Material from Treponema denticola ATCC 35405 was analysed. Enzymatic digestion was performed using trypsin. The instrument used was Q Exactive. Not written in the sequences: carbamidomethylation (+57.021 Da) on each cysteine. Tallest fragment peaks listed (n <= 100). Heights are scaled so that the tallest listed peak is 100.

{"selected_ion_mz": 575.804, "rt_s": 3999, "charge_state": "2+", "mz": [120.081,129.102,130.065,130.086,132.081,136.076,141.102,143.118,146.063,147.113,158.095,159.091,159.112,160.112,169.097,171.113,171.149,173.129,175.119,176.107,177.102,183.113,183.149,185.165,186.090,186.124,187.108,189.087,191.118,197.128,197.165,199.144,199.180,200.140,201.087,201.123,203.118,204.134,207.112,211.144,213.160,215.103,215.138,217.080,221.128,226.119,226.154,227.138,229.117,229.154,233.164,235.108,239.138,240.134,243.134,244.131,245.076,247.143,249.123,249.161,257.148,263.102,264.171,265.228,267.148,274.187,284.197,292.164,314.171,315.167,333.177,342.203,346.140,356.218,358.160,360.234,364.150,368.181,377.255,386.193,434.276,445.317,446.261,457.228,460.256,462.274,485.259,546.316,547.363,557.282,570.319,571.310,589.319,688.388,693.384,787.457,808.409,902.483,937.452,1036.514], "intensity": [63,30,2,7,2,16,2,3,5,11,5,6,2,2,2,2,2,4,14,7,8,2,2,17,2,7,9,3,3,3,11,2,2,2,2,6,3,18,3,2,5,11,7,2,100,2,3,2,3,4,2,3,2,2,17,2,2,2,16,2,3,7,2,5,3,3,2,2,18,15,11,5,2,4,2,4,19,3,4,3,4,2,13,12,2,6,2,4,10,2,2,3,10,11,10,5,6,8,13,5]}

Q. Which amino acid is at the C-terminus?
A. Lysine (K)

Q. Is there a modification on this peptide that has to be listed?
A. Yes, list methylation on E6.

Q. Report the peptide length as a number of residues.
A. Length: 10 residues.

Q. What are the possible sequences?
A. TFDVVE[+14.0157]LEGK 0.90

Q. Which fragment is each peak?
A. immonium F at 120.08; y1-18 at 129.10; y1-17 at 130.09; y1 at 147.11; internal VV-28 at 171.15; y2-18 at 186.12; y2-17 at 187.11; internal VV at 199.14; y2 at 204.13; internal DV at 215.10; internal VE[+14.0157]-28 at 215.14; a2 at 221.13; internal E[+14.0157]L-28 at 229.15; internal FD-28 at 235.11; internal E[+14.0157]L-18 at 239.14; internal VE[+14.0157] at 243.13; b2 at 249.12; internal E[+14.0157]L at 257.15; internal FD at 263.10; internal DVV at 314.17; y3-18 at 315.17; y3 at 333.18; internal VVE[+14.0157] at 342.20; b3-18 at 346.14; internal VE[+14.0157]L at 356.22; b3 at 364.15; internal E[+14.0157]LE-18 at 368.18; internal E[+14.0157]LE at 386.19; y4 at 446.26; internal DVVE[+14.0157] at 457.23; internal VE[+14.0157]LE at 485.26; y5-18 at 571.31; y5 at 589.32; y6 at 688.39; y7 at 787.46; y8 at 902.48

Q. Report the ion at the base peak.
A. mz=221.128; ion=a2; description=the first 2 residues (TF), charge 1+, minus CO

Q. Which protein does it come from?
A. Galactose/glucose-binding lipoprotein (mglB, Q73KK1), residues 151 to 160.

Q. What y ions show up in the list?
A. y1, y2, y3, y4, y5, y6, y7 and y8.